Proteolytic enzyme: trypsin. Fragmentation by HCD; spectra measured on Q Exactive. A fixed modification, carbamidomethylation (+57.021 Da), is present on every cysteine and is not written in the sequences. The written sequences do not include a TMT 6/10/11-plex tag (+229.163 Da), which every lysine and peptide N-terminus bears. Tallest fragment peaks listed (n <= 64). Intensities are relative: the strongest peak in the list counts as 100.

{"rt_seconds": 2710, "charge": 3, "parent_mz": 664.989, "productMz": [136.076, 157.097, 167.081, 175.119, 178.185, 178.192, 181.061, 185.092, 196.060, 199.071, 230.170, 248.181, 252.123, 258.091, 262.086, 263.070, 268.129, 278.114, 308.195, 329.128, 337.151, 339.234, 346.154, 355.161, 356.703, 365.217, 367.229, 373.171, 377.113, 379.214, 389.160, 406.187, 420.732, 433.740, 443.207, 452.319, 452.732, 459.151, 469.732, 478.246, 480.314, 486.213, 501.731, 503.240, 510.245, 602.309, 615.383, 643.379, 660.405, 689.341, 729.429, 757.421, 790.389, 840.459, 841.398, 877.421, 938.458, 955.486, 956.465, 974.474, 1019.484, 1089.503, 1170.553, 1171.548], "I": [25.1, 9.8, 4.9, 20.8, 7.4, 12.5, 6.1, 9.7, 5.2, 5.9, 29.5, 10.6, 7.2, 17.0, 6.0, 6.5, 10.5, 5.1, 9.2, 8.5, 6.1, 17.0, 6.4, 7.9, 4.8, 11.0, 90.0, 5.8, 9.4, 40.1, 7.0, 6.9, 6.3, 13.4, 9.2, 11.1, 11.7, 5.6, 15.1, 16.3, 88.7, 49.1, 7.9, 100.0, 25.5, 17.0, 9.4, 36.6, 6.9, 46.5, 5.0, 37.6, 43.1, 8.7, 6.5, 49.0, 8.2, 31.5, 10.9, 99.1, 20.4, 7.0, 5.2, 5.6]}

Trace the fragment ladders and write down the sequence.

The precursor sits at m/z 664.989 with charge 3+, so the neutral mass is 1991.945 Da.

Start at 19.018 (water plus a proton) and follow the y series from the C-terminus:
y1 175.119: +156.101 = R
y3 406.187: +231.068 = maybe A + C(+57.02); order not shown
y4 503.240: +97.053 = P
y5 602.309: +99.069 = V
y6 689.341: +87.032 = S
y7 790.389: +101.048 = T
y8 877.421: +87.032 = S
y9 974.474: +97.053 = P
y10 1089.503: +115.029 = D
From the last y ion to the whole peptide (MH+): 903.45 = a gap that this step does not resolve

b ions read from the N-terminal end; the starting point is a proton (1.007):
b1 367.229: +366.222 = H with the terminal +229.16
b2 480.314: +113.085 = L/I
b3 643.379: +163.065 = Y
b4 757.421: +114.042 = N
b6 1019.484: +262.063 = maybe D + M(+15.99), or M + M; order not shown

The complement of y 1089.503 lies 147.04 from b 757.421: M(+15.99)

That gives HLYNM(+15.99)DPSTSVP[231.068 Da]R; these steps do not settle the rest. L stands for leucine or isoleucine, which have the same mass.

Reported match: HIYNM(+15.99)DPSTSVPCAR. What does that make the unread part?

231.068: C(+57.02)A, 231.068 by calculation
The whole peptide comes to 1991.940 Da, against 1991.945 measured.

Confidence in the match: near certain
Ion assignments:
imm. Y	136.08
int PS-CO	157.10
int PS-H2O	167.08
y1	175.12
int PS	185.09
cleaved tag	230.17
y4++	252.12
int PC	258.09
int NM(+15.99)	262.09
int M(+15.99)D	263.07
int YN	278.11
int PCA	329.13
a1	339.23
b1	367.23
int PSTS	373.17
int NM(+15.99)D	377.11
b4++	379.21
y3-NH3	389.16
y3	406.19
a2	452.32
b5++	452.73
b2	480.31
y4-NH3	486.21
b6-NH3++	501.73
y4	503.24
b6++	510.25
y5	602.31
a3	615.38
b3	643.38
y6	689.34
a4	729.43
b4	757.42
y7	790.39
b5-CH4SO	840.46
y8	877.42
b6-CH4SO	955.49
y9-H2O	956.47
y9	974.47
b6	1019.48
y10	1089.50